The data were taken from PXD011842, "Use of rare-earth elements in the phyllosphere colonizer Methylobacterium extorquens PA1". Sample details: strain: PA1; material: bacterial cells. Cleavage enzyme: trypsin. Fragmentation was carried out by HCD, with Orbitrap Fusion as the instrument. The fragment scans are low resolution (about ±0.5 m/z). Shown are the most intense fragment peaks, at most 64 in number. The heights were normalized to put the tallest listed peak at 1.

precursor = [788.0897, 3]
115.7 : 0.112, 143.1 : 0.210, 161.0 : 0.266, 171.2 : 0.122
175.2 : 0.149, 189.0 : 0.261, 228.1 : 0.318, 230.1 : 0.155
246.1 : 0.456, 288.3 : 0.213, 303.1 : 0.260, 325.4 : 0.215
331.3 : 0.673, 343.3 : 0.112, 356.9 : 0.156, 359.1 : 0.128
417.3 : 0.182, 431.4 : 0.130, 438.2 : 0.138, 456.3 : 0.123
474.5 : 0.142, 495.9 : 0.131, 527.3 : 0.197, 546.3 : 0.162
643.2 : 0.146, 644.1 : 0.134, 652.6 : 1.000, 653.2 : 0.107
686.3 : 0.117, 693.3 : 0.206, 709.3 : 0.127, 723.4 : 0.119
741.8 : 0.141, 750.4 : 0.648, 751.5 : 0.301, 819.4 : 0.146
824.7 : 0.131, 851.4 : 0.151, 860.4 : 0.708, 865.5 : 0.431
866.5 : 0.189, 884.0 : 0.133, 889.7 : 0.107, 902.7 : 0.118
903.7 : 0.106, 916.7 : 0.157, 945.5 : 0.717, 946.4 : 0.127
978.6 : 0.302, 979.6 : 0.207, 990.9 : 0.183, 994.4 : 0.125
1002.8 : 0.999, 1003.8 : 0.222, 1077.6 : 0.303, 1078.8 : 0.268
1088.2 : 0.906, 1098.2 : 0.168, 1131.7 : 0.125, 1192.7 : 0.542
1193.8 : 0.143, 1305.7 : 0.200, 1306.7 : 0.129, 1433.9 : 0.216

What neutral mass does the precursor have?
Neutral mass: 2361.247 Da; formula: (m/z − 1.00728) × 3.

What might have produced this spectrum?
TSGIDGIALTKLDVLDGFEEIR, almost certain

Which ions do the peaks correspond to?
  1002.8 y18^2
  945.5 y17^2
  860.4 y15^2
  331.3 a4
  750.4 y6
  1192.7 y10
  246.1 b3
  865.5 y7
  228.1 b3-H2O
  1077.6 y9
  978.6 y8
  751.5 y6 M+1
  161.0 a2
  189.0 b2
  1433.9 y12
  288.3 y2
  979.6 y8 M+1
  693.3 y5
  1305.7 y11
  866.5 y7 M+1
  417.3 y3
  546.3 y4
  916.7 y16^2
  175.2 y1
  1193.8 y10 M+1
  824.7 y14^2
  1306.7 y11 M+1
  359.1 b4
  456.3 b5-H2O
  171.2 b2-H2O